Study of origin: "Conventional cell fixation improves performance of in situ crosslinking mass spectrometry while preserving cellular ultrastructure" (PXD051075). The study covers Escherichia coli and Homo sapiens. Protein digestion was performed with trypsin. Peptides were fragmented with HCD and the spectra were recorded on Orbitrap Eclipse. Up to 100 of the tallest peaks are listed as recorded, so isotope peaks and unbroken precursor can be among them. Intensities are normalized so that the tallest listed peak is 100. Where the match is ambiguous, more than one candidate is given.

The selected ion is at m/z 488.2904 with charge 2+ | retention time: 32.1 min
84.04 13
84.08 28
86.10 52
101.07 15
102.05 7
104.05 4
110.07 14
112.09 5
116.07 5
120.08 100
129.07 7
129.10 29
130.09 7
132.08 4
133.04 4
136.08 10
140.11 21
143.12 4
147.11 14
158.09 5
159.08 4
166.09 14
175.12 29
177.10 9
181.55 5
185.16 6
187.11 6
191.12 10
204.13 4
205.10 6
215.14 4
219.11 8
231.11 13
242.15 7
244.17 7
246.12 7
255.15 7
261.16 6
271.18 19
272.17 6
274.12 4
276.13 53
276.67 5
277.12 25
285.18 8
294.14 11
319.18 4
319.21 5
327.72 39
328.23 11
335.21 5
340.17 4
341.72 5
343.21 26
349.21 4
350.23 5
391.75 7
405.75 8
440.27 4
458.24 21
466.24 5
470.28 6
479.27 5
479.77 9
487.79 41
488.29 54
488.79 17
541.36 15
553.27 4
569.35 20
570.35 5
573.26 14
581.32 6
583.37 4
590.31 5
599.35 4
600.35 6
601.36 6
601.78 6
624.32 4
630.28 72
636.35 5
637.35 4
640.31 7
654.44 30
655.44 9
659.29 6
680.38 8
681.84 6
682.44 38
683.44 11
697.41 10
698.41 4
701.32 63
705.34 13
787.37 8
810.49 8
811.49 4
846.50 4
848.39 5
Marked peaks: 166.09 [y1 +F]; 294.14 [y2 +Q]; 470.28 [b4]; 569.35 [b5 +V]; 285.18 [b5(2+)]; 682.44 [b6 +I]; 341.72 [b6(2+)]; 810.49 [b7 +Q]; 405.75 [b7(2+)]; 276.13 [y2-H2O]; 277.12 [y2-NH3]; 276.67 [b5-NH3(2+)]; 541.36 [a5]; 654.44 [a6]; 479.77 [prec-NH3(2+)]; 488.29 [prec(2+)]; 84.04 [immonium Q-NH3]; 84.08 [immonium K-NH3]; 86.10 [immonium L/I]; 101.07 [immonium Q]; 112.09 [immonium R-NH3]; 120.08 [immonium F]; 488.79 [prec(2+) iso1]; 570.35 [b5 iso1]; 655.44 [a6 iso1]; 683.44 [b6 iso1]; 811.49 [b7 iso1]
Putative IDs:
* RKGQVIQF: 0.90
Molecular formula: C44H74N14O11; Error: +0.1 ppm; Explained intensity: 43%; Bond coverage: 4 of 7; Order taken from the database: R1-Q4